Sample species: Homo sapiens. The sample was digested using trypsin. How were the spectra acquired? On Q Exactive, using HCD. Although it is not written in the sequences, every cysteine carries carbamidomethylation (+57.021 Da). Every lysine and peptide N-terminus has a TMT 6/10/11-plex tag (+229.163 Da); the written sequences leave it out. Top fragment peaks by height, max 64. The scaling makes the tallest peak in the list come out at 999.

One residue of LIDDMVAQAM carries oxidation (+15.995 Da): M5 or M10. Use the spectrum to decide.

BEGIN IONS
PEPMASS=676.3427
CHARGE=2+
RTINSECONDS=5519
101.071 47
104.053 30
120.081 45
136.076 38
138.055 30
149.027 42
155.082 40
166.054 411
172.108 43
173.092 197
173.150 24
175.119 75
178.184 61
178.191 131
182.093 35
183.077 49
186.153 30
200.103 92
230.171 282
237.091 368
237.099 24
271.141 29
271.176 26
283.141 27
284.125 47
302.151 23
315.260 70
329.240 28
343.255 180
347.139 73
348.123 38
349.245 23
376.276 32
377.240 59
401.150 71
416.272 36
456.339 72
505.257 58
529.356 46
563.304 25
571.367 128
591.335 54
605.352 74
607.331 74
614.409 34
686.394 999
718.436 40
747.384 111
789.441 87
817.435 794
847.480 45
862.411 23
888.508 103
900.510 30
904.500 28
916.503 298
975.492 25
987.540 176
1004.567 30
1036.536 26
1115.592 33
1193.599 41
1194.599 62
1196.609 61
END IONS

Site: M10. Peptide: LIDDMVAQAM[+15.9949]. y1 at 166.054, y2 at 237.091 and b5 at 817.435 can be explained by M10 but not by M5.

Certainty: 99%
Fragment matches:
immonium Q 101.071
immonium M 104.053
y1 166.054
internal AQ-CO 172.108
y2-CH4SO 173.092
internal AQ 200.103
whole tag 230.171
y2 237.091
internal AQA 271.141
a1 315.260
b1 343.255
y3-H2O 347.139
y3-NH3 348.123
b2 456.339
b3 571.367
b4 686.394
a5 789.441
b5 817.435
a6 888.508
b6 916.503
b7 987.540
b8 1115.592